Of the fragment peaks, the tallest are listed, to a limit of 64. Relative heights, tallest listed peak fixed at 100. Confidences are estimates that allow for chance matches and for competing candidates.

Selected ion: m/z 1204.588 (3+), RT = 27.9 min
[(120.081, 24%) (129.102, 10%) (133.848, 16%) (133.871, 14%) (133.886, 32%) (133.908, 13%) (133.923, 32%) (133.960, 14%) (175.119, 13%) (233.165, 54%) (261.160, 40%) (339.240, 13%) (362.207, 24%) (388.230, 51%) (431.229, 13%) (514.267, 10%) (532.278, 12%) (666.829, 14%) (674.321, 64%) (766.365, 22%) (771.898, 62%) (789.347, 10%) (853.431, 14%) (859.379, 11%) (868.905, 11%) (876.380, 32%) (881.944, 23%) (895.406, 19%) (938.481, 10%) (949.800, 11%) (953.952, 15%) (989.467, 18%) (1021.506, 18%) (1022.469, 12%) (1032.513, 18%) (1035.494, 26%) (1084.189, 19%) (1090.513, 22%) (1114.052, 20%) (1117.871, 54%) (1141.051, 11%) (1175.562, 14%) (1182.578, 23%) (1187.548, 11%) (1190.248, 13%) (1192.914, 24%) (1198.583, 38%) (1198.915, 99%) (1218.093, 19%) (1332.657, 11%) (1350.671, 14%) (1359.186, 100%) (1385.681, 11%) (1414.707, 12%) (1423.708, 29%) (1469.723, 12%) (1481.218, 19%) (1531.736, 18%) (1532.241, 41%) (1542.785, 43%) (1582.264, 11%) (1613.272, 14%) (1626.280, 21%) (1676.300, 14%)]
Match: FLTSTTDEPGKAHYGMIGYPLKNTLSDNGDVNR (confidence 99%)
Elemental formula: C157H243N43O53S
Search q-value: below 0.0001
Source protein: Nucleotidyl transferase domain-containing protein (Amuc_0031, B2UL89)
Location: 124-156
Organism: Akkermansia muciniphila
Precursor neutral mass: 3610.742 Da
Explained peaks:
120.081 → imm F
175.119 → y1
233.165 → a2
261.160 → b2
339.240 → PLK internal
362.207 → b3
388.230 → y3
431.229 → b4-H2O
532.278 → b5-H2O
666.829 → y12^2+
674.321 → y6
766.365 → b7
771.898 → y14^2+
789.347 → y7
853.431 → y15^2+
868.905 → b16^2+
876.380 → y8
881.944 → y16^2+
895.406 → b8
938.481 → y17^2+
953.952 → b18^2+
989.467 → y9
1032.513 → y19^2+
1035.494 → b19^2+
1084.189 → y30^3+
1090.513 → y10
1114.052 → y20^2+
1117.871 → y31^3+
1182.578 → y21^2+
1198.583 → precursor-H2O^3+
1198.915 → precursor-NH3^3+
1218.093 → y22^2+
1332.657 → y12
1350.671 → y25-NH3^2+
1359.186 → y25^2+
1385.681 → b13
1414.707 → y26-H2O^2+
1423.708 → y26^2+
1469.723 → b27^2+
1481.218 → y27^2+
1531.736 → y28^2+
1532.241 → y28^2+ isotope
1542.785 → y14
1582.264 → y29^2+
1676.300 → y31^2+

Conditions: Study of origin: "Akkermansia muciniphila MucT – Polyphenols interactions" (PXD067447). Taxon: Akkermansia muciniphila ATCC BAA-835. Recorded for this sample: strain: MucT (ATCC BAA-835); material: cells; medium: basal medium; treatment: vehicle control; time: 12 h. Cleavage enzyme: trypsin. Acquisition: HCD on Orbitrap Exploris 480.